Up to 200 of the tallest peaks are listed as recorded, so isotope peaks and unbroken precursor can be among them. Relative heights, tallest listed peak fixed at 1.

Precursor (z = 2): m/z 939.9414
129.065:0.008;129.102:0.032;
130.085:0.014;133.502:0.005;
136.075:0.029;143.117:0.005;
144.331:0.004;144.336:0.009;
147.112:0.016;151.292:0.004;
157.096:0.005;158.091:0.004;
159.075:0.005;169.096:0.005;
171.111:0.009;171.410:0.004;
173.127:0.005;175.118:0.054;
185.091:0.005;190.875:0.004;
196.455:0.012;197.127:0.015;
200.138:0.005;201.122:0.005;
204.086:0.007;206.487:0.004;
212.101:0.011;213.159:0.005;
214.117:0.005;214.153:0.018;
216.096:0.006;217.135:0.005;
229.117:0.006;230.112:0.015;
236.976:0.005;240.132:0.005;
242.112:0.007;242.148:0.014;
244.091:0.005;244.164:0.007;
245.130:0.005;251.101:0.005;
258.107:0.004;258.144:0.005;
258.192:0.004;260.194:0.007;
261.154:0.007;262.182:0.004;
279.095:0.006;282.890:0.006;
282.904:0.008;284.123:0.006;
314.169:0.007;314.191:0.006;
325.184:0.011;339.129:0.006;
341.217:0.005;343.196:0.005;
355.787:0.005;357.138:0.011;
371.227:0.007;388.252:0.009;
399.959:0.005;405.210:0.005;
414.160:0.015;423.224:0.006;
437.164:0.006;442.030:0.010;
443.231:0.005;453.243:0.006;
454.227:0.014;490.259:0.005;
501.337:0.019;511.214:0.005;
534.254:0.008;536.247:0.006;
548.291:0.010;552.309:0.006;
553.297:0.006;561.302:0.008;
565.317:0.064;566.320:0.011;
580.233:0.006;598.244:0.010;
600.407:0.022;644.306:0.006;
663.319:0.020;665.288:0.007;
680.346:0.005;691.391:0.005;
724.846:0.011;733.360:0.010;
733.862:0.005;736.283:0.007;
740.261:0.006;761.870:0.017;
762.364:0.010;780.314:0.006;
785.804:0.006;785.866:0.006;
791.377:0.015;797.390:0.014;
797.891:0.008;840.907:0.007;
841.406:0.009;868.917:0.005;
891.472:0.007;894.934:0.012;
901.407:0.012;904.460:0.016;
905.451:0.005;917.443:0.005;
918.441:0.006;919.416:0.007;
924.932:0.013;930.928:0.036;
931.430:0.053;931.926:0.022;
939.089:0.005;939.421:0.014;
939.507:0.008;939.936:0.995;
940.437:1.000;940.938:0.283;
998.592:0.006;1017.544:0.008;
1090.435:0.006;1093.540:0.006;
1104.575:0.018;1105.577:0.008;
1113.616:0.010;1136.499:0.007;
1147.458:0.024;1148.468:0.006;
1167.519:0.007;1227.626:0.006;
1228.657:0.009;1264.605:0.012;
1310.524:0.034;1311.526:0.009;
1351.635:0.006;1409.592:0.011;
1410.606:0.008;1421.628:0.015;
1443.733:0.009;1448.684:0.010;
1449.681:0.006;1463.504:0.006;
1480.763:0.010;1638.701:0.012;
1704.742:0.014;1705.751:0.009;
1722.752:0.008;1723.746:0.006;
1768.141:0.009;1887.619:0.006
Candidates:
- (pyro)-QSSAGPSC(cam)SLLQDAYRR | 99%
Modifications: cyclisation to pyroglutamate on the N-terminus and carbamidomethylation on C8 | Formula: C77H123N25O28S | Monoisotopic mass: 1877.8690 Da | Explained intensity: 77% | Bond coverage: 10 of 16 | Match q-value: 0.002 | Observed mass: 1877.868 Da | Order not shown by the fragments: Q1-S2, S9-Q12, A14-R16
Annotated peaks: internal AG 129.065, Imm-Y 136.075, internal PS-CO 157.096, y1-NH3 158.091, internal SA 159.075, internal SL-CO 173.127, y1 175.118, internal PS 185.091, internal SL 201.122, internal SAG 216.096, internal GPS 242.112, internal QD 244.091, a3 258.107, y2-NH3 314.191, b4-H2O 339.129, b4 357.138, b5 414.160, b6 511.214, y4-NH3 548.291, y9²⁺ 561.302, y4 565.317, y4+i 566.320, b7-H2O 580.233, b7 598.244, y5-NH3 663.319, y5 680.346, y12-NH3²⁺ 724.846, y12²⁺ 733.360, y12²⁺+i 733.862, b8-H2O 740.261, y13²⁺ 761.870, y6-NH3 791.377, y14²⁺ 797.390, y14²⁺+i 797.891, y15²⁺ 840.907, y15²⁺+i 841.406, y7-NH3 904.460, parent-H2O²⁺ 930.928, parent-NH3²⁺ 931.430, parent-NH3²⁺+i 931.926, parent²⁺ 939.936, parent²⁺+i 940.437, parent²⁺+2i 940.938, y8-NH3 1017.544, y9-NH3 1104.575, y9-NH3+i 1105.577, y10-NH3 1264.605, y11-NH3 1351.635, y12-NH3 1448.684, y12-NH3+i 1449.681, b16 1704.742, b16+i 1705.751
Apparently also in the isolation window: QITQVYGFYDEC(cam)QTK (2+, m/z 940.43): y1 147.112, b2 242.148, b3 343.196, y4 536.247, y5 665.288, y6 780.314, y10 1310.524, y11 1409.592, y13 1638.701

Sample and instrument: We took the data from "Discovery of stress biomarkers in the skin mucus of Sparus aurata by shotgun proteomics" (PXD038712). Organism(s): Sparus aurata. Recorded for this sample: material: skin mucus; treatment: hypoxia. Digestion: trypsin. Instrument used: Q Exactive.